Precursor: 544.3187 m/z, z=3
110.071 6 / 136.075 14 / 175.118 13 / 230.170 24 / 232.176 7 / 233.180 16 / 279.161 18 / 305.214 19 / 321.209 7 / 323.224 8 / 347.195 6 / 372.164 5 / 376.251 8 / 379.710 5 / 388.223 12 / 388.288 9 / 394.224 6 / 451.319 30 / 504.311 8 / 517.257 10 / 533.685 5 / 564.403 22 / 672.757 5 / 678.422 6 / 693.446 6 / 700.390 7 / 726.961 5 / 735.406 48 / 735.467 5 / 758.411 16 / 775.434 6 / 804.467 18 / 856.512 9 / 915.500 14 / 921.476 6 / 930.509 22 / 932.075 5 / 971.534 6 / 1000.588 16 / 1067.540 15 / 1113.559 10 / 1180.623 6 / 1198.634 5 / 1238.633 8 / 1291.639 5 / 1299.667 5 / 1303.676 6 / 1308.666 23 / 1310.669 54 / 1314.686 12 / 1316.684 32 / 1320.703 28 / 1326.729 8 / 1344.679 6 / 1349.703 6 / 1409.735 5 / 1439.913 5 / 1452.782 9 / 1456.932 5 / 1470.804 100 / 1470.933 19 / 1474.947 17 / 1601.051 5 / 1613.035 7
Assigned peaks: 451.319 y1 | 564.403 y2 | 305.214 intact tag | 758.411 b4-NH3 | 1067.540 b6 | 136.075 Imm-Y | 388.223 b4²⁺ | 856.512 y4 | 376.251 b1 | 504.311 b2 | 921.476 b5-NH3 | 775.434 b4 | 693.446 y3 | 971.534 y5 | 1180.623 b7 | 379.710 b4-NH3²⁺
Peptide: (tmtpro)-AQRDYELK(tmtpro)
Chance of being right: 99%
Modified residues: a TMTpro tag on the N-terminus and a TMTpro tag on K8 | Explained intensity: 22% | Backbone bonds with an ion: 7 of 7 | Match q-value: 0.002

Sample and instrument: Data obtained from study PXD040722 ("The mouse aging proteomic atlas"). This sample is of Mus musculus origin. Sample details: strain: C57BL/6J; genotype: wild type; mixed in run: ages 6, 15, 24 and 30 months. The sample was digested using trypsin. MS used: Orbitrap Fusion Lumos.